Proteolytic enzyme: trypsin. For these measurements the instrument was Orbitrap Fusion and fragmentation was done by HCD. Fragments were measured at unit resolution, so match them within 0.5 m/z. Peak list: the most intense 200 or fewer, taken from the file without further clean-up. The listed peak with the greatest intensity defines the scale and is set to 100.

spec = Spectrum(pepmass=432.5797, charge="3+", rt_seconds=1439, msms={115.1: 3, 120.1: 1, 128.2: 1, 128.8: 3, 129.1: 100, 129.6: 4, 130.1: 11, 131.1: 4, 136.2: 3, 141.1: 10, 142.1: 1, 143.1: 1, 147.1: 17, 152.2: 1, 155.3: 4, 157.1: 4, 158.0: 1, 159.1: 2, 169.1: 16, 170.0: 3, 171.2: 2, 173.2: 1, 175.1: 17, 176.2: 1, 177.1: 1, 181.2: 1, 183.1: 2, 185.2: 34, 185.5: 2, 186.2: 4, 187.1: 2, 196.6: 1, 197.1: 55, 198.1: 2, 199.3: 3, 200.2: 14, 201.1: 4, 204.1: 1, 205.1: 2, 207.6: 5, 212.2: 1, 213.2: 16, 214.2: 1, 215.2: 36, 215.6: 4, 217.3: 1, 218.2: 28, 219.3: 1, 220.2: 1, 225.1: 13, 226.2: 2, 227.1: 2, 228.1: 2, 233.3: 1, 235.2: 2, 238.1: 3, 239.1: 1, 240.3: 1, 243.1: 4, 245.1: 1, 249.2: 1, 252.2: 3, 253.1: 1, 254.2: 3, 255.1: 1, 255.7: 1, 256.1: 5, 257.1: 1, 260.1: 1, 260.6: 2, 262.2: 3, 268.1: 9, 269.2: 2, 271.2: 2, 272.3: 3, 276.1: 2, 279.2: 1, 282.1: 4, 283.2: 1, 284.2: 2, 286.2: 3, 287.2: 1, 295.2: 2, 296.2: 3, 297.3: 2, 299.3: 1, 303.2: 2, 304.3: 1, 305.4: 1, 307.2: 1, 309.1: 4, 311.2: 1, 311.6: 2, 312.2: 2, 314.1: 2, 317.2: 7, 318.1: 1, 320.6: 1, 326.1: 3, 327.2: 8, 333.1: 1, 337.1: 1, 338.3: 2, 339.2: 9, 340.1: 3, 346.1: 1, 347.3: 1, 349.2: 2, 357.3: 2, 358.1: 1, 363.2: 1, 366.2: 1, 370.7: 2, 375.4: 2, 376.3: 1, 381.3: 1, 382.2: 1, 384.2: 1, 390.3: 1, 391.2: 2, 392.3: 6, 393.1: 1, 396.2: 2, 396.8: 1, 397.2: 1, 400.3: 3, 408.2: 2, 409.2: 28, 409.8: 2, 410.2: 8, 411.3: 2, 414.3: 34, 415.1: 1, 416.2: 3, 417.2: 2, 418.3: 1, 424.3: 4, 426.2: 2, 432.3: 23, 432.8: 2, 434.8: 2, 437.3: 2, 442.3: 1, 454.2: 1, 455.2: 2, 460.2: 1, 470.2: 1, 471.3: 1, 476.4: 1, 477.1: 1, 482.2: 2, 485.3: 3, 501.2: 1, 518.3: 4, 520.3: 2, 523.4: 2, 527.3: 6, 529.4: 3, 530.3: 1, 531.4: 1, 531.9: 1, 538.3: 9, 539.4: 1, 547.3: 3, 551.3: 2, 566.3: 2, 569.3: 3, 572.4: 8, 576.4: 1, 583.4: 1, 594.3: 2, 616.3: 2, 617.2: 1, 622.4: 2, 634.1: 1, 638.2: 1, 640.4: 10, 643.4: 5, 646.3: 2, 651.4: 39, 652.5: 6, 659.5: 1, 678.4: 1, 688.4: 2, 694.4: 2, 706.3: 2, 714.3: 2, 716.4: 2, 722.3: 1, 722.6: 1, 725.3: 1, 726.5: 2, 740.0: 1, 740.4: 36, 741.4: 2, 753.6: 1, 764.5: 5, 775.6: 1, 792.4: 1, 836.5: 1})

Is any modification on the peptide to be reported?
Modifications to report: none.

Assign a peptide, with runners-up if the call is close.
ELGGAKPASAPVAK [confident]

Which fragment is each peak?
y1-H2O at 129.1, y1 at 147.1, y2-H2O at 200.2, a2 at 215.2, y2 at 218.2, b2-H2O at 225.1, b3-H2O at 282.1, y3 at 317.2, b4-H2O at 339.2, b4 at 357.3, y4 at 414.3, y4 M+1 at 415.1, y5 at 485.3, y12++ at 527.3, b6-H2O at 538.3, b6-H2O M+1 at 539.4, y6 at 572.4, y7 at 643.4, y8 at 740.4, y8 M+1 at 741.4

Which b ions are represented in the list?
b4.

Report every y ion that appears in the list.
y1, y2, y3, y4, y5, y6, y7, y8 and y12.

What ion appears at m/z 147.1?
The ion y1 gives the peak at m/z 147.1; it corresponds to the last residue (K), charge 1+.